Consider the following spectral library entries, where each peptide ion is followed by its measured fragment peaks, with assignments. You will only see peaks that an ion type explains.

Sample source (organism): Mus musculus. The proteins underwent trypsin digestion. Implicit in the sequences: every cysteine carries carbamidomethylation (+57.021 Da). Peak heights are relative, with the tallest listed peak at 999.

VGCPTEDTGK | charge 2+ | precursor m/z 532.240
102.055(140) "Imm-E"
129.102(245) "a(2)"
130.086(70) "y(1)-NH3"
133.043(742) "Imm-C(cam)"
147.113(119) "y(1)"
157.097(107) "b(2)"
204.133(78) "y(2)"
289.132(141) "a(3)"
305.181(163) "y(3)"
317.128(242) "b(3)"
374.178(145) "y(7)(2+)"
420.207(104) "y(4)"
443.177(83) "internal PTED"
445.188(71) "y(8)-H2O(2+)"
454.192(115) "y(8)(2+)"
549.247(77) "y(5)"
650.298(134) "y(6)"
729.343(98) "y(7)-H2O"
747.351(999) "y(7)"
964.403(187) "y(9)"
How sure: 99%

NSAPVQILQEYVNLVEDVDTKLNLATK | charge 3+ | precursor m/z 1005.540
129.102(137) "y(1)-H2O"
136.076(206) "Imm-Y"
169.133(388) "internal PV-CO"
184.071(135) "b(2)-H2O"
197.128(214) "internal PV"
202.082(860) "b(2)"
214.154(141) "internal QI-CO"
242.150(235) "internal QI"
248.159(144) "y(2)"
255.109(263) "b(3)-H2O"
256.093(168) "b(3)-NH3"
273.119(501) "b(3)"
319.196(178) "y(3)"
325.187(999) "internal PVQ"
438.271(419) "internal PVQI"
546.321(141) "y(5)"
551.356(173) "internal PVQIL"
659.410(196) "y(6)"
888.549(256) "y(8)"
914.837(172) "y(24)(3+)"
968.018(143) "y(17)(2+)"
1003.575(224) "y(9)"
1032.556(197) "y(18)(2+)"
1088.063(147) "y(19)-NH3(2+)"
1096.578(188) "y(19)(2+)"
1102.634(128) "y(10)"
1153.122(318) "y(20)(2+)"
1209.662(156) "y(21)(2+)"
1217.666(279) "y(11)"
1273.679(126) "y(22)(2+)"
1346.716(520) "y(12)"
1371.751(164) "y(24)(2+)"
1445.775(299) "y(13)"
1558.869(128) "y(14)"
1672.909(218) "y(15)"
How sure: 99%

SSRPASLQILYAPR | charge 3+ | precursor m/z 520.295
101.071(177) "Imm-Q"
136.075(126) "Imm-Y"
175.118(107) "y(1)"
242.148(48) "internal LQ"
255.145(302) "y(2)-NH3"
272.171(188) "y(2)"
326.182(57) "y(3)-NH3"
331.171(92) "b(3)"
341.188(55) "b(7)-H2O(2+)"
343.208(291) "y(3)"
350.193(71) "b(7)(2+)"
414.220(145) "b(8)(2+)"
470.764(44) "b(9)(2+)"
499.261(52) "b(5)"
506.271(999) "y(4)"
568.285(175) "b(6)-H2O"
586.294(385) "b(6)"
619.356(800) "y(5)"
671.381(142) "a(7)"
699.378(359) "b(7)"
732.437(480) "y(6)"
827.435(630) "b(8)"
843.463(66) "y(7)-NH3"
860.497(92) "y(7)"
912.528(159) "a(9)"
940.527(196) "b(9)"
How sure: 99%

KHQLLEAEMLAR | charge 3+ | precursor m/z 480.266
101.071(174) "Imm-Q"
102.055(336) "Imm-E"
104.053(154) "Imm-M"
110.072(276) "Imm-H"
175.119(548) "y(1)"
201.086(162) "internal EA"
242.149(181) "internal QL"
246.155(266) "y(2)"
359.241(555) "y(3)"
394.220(132) "b(3)"
490.279(999) "y(4)"
507.306(157) "b(4)"
601.314(169) "y(5)-H2O"
619.323(567) "y(5)"
690.360(565) "y(6)"
801.392(223) "y(7)-H2O"
819.403(307) "y(7)"
How sure: 99%

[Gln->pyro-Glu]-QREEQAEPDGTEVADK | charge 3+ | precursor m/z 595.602
102.055(413) "Imm-E"
129.102(234) "y(1)-H2O"
147.113(174) "y(1)"
201.087(111) "internal AE"
213.087(169) "internal PD"
327.645(179) "b(5)(2+)"
333.176(165) "y(3)"
363.164(114) "b(6)(2+)"
432.246(171) "y(4)"
457.218(104) "y(9)-H2O(2+)"
466.222(569) "y(9)(2+)"
500.198(129) "internal PDGTE"
526.224(308) "b(4)"
543.253(325) "internal REEQ"
599.265(156) "internal PDGTEV"
654.283(842) "b(5)"
697.326(415) "a(6)"
708.292(105) "b(6)-NH3"
719.357(393) "y(7)"
725.321(907) "b(6)"
826.367(348) "a(7)"
834.382(355) "y(8)"
854.362(774) "b(7)"
913.422(125) "y(9)-H2O"
931.435(999) "y(9)"
How sure: 99%

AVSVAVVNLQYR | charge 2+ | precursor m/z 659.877
136.076(956) "Imm-Y"
143.118(480) "a(2)"
159.113(180) "internal VS-CO"
171.113(398) "b(2)"
175.119(278) "y(1)"
187.107(174) "internal VS"
240.134(385) "b(3)-H2O"
258.145(460) "b(3)"
339.202(249) "b(4)-H2O"
410.240(190) "b(5)-H2O"
428.248(240) "b(5)"
693.367(354) "y(5)"
792.436(722) "y(6)"
891.503(682) "y(7)"
962.540(999) "y(8)"
1061.608(110) "y(9)"
1148.639(432) "y(10)"
How sure: 99%